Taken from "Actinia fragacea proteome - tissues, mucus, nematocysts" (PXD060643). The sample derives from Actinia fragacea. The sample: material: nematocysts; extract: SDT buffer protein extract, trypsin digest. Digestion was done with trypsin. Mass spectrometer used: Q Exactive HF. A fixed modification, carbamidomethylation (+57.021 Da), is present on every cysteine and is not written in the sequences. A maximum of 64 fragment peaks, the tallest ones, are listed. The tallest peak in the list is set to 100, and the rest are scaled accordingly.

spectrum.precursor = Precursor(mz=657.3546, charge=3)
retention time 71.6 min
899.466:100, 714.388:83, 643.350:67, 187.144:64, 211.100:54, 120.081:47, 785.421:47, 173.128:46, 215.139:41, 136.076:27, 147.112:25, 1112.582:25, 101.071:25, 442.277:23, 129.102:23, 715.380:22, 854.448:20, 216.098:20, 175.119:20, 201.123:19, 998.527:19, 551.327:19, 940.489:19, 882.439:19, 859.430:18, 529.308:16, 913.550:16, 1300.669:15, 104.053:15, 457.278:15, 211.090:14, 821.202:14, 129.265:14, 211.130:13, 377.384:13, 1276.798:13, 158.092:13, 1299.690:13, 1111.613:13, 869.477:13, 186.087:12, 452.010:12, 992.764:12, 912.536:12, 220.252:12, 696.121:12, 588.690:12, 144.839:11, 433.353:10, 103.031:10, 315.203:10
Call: TISQIQGMLVNAANSPGLR
Est. probability: 0.99
PTMs: none | Precursor error: +0.2 ppm | Explained intensity: 56% | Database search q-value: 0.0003 | Source protein: Uncharacterized protein LOC116308282 isoform X1 (LOC116308282, A0A6P8J9W9) | Position in protein: 657-675 | Measured neutral mass: 1969.042 Da
Peak assignments:
- 101.07: imm Q
- 104.05: imm M
- 158.09: y_1-17
- 173.13: IS-28 internal
- 175.12: y_1
- 186.09: QG internal
- 187.14: a_2
- 201.12: IS internal
- 215.14: b_2
- 216.10: SQ internal
- 442.28: y_4
- 529.31: y_5
- 643.35: y_6
- 714.39: y_7
- 785.42: y_8
- 859.43: b_8
- 882.44: y_9-17
- 899.47: y_9
- 998.53: y_10
- 1111.61: y_11
- 1299.69: y_13